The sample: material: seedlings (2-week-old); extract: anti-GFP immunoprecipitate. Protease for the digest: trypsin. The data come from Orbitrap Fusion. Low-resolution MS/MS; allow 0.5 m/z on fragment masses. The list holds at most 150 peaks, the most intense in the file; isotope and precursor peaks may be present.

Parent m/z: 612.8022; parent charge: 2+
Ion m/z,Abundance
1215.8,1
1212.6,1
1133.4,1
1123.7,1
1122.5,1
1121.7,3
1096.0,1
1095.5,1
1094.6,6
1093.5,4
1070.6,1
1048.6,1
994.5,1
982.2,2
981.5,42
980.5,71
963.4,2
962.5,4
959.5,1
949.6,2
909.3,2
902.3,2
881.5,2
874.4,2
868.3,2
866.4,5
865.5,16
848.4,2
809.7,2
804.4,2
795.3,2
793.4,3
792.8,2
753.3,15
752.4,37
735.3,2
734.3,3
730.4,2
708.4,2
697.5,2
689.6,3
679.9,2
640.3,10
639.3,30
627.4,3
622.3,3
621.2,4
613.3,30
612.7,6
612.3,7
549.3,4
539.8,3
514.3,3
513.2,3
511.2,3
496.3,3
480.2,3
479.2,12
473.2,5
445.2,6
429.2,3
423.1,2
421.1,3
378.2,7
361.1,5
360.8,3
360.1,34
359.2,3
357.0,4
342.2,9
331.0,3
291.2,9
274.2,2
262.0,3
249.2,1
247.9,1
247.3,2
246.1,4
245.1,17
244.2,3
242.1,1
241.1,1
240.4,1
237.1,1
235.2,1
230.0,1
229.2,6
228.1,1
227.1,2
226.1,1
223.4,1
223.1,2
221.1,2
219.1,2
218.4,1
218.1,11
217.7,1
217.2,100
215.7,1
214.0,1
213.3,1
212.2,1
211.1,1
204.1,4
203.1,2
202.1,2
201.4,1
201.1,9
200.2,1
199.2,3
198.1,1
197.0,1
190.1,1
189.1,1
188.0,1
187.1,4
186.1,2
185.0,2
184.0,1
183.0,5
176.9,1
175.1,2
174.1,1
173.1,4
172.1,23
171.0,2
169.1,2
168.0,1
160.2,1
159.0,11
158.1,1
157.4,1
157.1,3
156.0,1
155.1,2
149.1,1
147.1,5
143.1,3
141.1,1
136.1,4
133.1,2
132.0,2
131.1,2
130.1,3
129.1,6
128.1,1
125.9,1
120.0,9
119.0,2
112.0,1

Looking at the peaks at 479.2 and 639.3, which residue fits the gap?
Peak-to-peak difference 160.1; matches cysteine (C) with carbamidomethylation, residue mass 160.0.

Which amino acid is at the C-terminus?
Lysine (K).

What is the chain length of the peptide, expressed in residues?
11 residues long.

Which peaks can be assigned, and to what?
217.2  a2
980.5  y9
981.5  y9 M+1
752.4  y7
360.1  b3
639.3  y6
245.1  b2
865.5  y8
753.3  y7 M+1
479.2  y5
640.3  y6 M+1
291.2  y3
342.2  b3-H2O
378.2  y4
129.1  y1-H2O
445.2  a4
147.1  y1
473.2  b4
866.4  y8 M+1
1093.5  y10
621.2  y6-H2O
962.5  y9-H2O
187.1  y2-NH3
204.1  y2
734.3  y7-H2O
480.2  y5 M+1
274.2  y3-NH3

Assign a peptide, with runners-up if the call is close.
MIDILC(+57.02)TSSGK - firm

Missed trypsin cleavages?
Missed sites: 0.

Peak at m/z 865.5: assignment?
The identity of the m/z 865.5 peak is y8: the last 8 residues (ILCTSSGK), charge 1+.

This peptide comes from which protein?
DEAD-box ATP-dependent RNA helicase 42 (RH42, Q8H0U8), residues 663 to 673; the same sequence is also encoded elsewhere (other genes: 8).

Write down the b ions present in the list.
b2, b3 and b4.